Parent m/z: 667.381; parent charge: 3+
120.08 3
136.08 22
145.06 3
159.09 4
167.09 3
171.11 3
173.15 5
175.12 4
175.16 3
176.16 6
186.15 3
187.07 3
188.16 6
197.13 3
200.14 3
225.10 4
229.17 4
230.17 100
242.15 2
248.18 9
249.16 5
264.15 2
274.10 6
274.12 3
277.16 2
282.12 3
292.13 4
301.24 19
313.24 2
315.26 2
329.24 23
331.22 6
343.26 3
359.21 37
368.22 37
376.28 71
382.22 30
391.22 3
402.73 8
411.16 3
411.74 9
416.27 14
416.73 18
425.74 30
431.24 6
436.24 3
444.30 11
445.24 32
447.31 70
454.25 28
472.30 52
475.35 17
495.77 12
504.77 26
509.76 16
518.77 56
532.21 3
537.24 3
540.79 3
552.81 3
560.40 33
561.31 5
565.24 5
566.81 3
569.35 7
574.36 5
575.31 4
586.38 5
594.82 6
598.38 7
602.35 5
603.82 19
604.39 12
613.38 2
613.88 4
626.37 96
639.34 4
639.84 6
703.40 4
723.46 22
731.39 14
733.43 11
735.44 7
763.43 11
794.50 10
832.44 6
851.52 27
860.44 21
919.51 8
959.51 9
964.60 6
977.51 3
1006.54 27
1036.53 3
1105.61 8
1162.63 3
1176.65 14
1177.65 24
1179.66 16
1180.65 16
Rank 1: [TMT6plex]-EIPGHSGEIGAYIAK[TMT6plex] 99%
Organism: Mus musculus | Measured neutral mass: 1999.121 Da | Order taken from the database: none
Assigned peaks: immonium Y (136.08), int(SG) (145.06), int(IG) (171.11), int(GE) (187.07), int(HS) (225.10), whole tag (230.17), int(IGA) (242.15), int(YI-CO) (249.16), int(SGE) (274.10), int(YI) (277.16), int(GHS) (282.12), int(GAY) (292.13), a1 (331.22), b1 (359.21), y1 (376.28), b5^2 (382.22), int(HSGE) (411.16), b6-H2O^2 (416.73), b6^2 (425.74), a2 (444.30), b7-H2O^2 (445.24), y2 (447.31), b7^2 (454.25), b2 (472.30), b8-H2O^2 (509.76), b8^2 (518.77), y3 (560.40), int(PGHSGE) (565.24), b3 (569.35), b9^2 (575.31), b10-H2O^2 (594.82), a4 (598.38), b10^2 (603.82), b4 (626.37), b11^2 (639.34), b11^2 isotope (639.84), y4 (723.46), a5 (735.44), b5 (763.43), y5 (794.50), y6 (851.52), y7 (964.60), b8 (1036.53)
Likely co-fragmented peptide: [TMT6plex]-VSWEEVK[TMT6plex] (2+, m/z 667.89): b2 (416.27), y2 (475.35), b3 (602.35), y3 (604.39), b4 (731.39), y4 (733.43), b5 (860.44), y5 (919.51), b6 (959.51), y6 (1006.54)

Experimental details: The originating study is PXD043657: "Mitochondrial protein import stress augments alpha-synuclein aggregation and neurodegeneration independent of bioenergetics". Material from Mus musculus was analysed. Protein digestion was performed with trypsin. The instrument used was Orbitrap Fusion Lumos.